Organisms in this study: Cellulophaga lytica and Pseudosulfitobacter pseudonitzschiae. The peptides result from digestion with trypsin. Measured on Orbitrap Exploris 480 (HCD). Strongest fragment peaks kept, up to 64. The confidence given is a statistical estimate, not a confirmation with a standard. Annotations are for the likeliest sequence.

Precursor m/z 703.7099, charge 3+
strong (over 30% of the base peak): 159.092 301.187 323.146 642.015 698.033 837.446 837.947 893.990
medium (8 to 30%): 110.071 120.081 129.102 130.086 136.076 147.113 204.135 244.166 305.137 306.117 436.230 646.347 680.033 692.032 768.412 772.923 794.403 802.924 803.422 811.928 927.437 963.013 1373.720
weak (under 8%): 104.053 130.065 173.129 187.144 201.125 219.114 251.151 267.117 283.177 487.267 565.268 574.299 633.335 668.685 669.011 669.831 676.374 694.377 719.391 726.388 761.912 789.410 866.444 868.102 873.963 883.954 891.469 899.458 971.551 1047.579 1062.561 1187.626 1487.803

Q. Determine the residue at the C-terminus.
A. It is lysine (K).

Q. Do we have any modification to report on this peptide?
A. No, nothing to report.

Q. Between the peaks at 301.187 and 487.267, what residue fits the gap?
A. The gap comes to 186.080. The residue that fits is tryptophan (W), residue mass 186.079.

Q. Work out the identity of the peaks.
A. 147.113: y1 +K, 204.135: y2 +G, 301.187: y3 +P, 487.267: y4 +W, 574.299: y5 +S, 772.923: y14 2+, 837.446: y15 2+ +E, 893.990: y16 2+ +L, 642.015: y17 3+ +H, 680.033: y18 3+ +N, 323.146: b3 +ANH, 436.230: b4 +L, 565.268: b5 +E, 1047.579: b10, 646.347: b12 2+ +PF, 768.412: b14 2+ +LM, 811.928: b15 2+ +S, 129.102: y1-H2O, 130.086: y1-NH3, 283.177: y3-H2O, 305.137: b3-H2O, 306.117: b3-NH3, 694.377: b13-NH3 2+, 802.924: b15-H2O 2+, 803.422: b15-NH3 2+, 698.033: precursor-NH3 3+, 251.151: internal HL, 104.053: imm. M, 110.071: imm. H, 120.081: imm. F, 159.092: imm. W, 837.947: y15 2+ M+1

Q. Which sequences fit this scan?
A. ANHLEGGIRVPFLMSWPGK (prob. 99%)